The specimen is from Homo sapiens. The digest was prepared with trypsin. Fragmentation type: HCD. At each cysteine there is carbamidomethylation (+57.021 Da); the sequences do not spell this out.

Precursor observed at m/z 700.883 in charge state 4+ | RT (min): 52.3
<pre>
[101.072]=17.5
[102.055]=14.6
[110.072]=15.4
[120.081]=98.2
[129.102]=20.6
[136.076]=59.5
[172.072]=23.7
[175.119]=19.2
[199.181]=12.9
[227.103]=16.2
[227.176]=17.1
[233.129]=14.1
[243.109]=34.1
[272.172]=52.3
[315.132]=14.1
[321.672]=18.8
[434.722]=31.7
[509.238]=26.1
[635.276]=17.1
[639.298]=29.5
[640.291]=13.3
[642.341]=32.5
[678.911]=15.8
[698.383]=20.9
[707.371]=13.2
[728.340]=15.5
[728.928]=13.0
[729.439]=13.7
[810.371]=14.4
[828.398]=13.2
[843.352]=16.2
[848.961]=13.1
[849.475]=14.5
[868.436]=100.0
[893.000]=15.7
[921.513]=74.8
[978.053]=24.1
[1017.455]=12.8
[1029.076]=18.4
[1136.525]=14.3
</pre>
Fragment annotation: {"728.928": "y13++", "893.000": "y16++", "921.513": "y17++", "978.053": "y18++", "172.072": "b2+", "243.109": "b3+", "129.102": "y1-H2O+", "848.961": "y15-NH3++", "728.340": "b8-NH3+", "828.398": "b9-H2O+", "101.072": "Q immonium", "102.055": "E immonium", "110.072": "H immonium", "120.081": "F immonium", "136.076": "Y immonium"}
Candidate: NGAFVNAATLGAQETPLHLVALYSSKK (60%)
Neutral mass: 2799.503 Da